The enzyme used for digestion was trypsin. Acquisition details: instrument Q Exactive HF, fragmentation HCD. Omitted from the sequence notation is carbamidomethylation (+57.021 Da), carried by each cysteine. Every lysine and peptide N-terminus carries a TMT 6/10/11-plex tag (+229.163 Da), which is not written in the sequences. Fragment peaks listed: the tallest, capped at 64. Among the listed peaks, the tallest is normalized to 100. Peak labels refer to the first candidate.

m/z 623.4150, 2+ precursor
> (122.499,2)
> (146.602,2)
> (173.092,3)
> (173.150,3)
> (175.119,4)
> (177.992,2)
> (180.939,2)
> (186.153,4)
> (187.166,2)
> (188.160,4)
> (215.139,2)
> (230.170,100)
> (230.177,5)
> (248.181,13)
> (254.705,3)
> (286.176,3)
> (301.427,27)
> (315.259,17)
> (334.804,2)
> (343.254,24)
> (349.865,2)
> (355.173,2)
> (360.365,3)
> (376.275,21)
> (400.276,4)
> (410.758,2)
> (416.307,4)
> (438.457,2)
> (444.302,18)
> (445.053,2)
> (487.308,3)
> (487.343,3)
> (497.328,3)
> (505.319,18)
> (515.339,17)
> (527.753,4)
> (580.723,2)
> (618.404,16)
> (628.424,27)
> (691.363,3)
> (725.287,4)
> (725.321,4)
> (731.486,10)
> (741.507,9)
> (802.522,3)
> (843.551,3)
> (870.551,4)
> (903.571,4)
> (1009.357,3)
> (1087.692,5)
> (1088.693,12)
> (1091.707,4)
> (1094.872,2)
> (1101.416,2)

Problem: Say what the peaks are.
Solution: 376.275 = y1 +K; 505.319 = y2 +E; 618.404 = y3 +L; 731.486 = y4 +L; 802.522 = y5 +A; 903.571 = y6 +T; 343.254 = b1 +L; 444.302 = b2 +T; 515.339 = b3 +A; 628.424 = b4 +L; 741.507 = b5 +L; 870.551 = b6 +E; 487.308 = y2-H2O; 497.328 = b3-H2O; 315.259 = a1; 416.307 = a2; 487.343 = a3; 173.092 = TA internal; 286.176 = TAL internal; 230.170 = intact tag

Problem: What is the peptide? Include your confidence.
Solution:
  LTALLEK [very strong]